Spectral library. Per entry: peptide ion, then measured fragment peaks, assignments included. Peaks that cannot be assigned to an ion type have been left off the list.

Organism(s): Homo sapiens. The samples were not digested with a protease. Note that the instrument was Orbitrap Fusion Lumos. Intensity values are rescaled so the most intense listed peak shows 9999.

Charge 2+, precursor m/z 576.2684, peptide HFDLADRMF
1151.529	9999 [precursor]
1014.470	3217 [y8]
867.403	3161 [y7]
752.377	500 [y6]
639.291	288 [y5]
453.226	197 [y3]
428.207	176 [b7++]
400.161	204 [b3]
382.149	197 [b3-H2O]
285.134	1100 [b2]
257.139	756 [a2]
120.080	304 [F immonium]
110.071	1288 [H immonium]
Confidence: 99%